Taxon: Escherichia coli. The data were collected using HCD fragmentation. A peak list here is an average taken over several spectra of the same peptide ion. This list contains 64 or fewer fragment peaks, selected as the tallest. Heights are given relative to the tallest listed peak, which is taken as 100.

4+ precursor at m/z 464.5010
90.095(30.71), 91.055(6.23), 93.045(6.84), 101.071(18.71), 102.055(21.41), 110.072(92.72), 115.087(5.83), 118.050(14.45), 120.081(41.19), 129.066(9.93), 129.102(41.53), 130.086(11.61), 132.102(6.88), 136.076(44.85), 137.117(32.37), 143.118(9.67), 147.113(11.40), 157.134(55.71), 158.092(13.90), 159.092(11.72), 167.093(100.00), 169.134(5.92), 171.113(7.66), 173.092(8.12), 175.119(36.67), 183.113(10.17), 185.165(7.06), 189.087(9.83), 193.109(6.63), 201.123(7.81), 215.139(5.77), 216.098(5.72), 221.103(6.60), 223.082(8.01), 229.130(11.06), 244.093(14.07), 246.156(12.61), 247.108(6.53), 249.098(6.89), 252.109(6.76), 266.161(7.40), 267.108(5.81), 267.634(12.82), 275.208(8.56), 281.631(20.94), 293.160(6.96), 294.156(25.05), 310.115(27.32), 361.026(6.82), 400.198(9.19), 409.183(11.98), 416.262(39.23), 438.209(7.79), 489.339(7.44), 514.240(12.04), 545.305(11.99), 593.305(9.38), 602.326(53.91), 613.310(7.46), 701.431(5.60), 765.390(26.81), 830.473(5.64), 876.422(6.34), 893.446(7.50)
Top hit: (cam)-IAIVHDKQQYGEGLAR
Confidence: 55%
Next best: IAIVH(cam)DKQQYGEGLAR (confidence 20%); IAIVHDK(cam)QQYGEGLAR (confidence 20%)
Protein: Leu/Ile/Val-binding protein (livJ, P0AD96)
Taxon: Escherichia coli
Explained peaks (best match):
90.095(30.71) unassigned, 91.055(6.23) unassigned, 93.045(6.84) unassigned, 101.071(18.71) imm(Q), 102.055(21.41) imm(E), 110.072(92.72) imm(H), 115.087(5.83) unassigned, 118.050(14.45) unassigned, 120.081(41.19) unassigned, 129.066(9.93) unassigned, 129.102(41.53) unassigned, 130.086(11.61) unassigned, 132.102(6.88) unassigned, 136.076(44.85) imm(Y), 137.117(32.37) unassigned, 143.118(9.67) a1, 147.113(11.40) unassigned, 157.134(55.71) unassigned, 158.092(13.90) y1-NH3, 159.092(11.72) unassigned, 167.093(100.00) unassigned, 169.134(5.92) unassigned, 171.113(7.66) b1, 173.092(8.12) unassigned, 175.119(36.67) y1, 183.113(10.17) unassigned, 185.165(7.06) unassigned, 189.087(9.83) unassigned, 193.109(6.63) unassigned, 201.123(7.81) unassigned, 215.139(5.77) unassigned, 216.098(5.72) unassigned, 221.103(6.60) unassigned, 223.082(8.01) unassigned, 229.130(11.06) y2-NH3, 244.093(14.07) int(GEG), 246.156(12.61) y2, 247.108(6.53) unassigned, 249.098(6.89) unassigned, 252.109(6.76) unassigned, 266.161(7.40) unassigned, 267.108(5.81) unassigned, 267.634(12.82) unassigned, 275.208(8.56) unassigned, 281.631(20.94) unassigned, 293.160(6.96) unassigned, 294.156(25.05) unassigned, 310.115(27.32) unassigned, 361.026(6.82) unassigned, 400.198(9.19) unassigned, 409.183(11.98) unassigned, 416.262(39.23) y4, 438.209(7.79) unassigned, 489.339(7.44) unassigned, 514.240(12.04) unassigned, 545.305(11.99) y5, 593.305(9.38) unassigned, 602.326(53.91) y6, 613.310(7.46) unassigned, 701.431(5.60) unassigned, 765.390(26.81) y7, 830.473(5.64) unassigned, 876.422(6.34) y8-NH3, 893.446(7.50) y8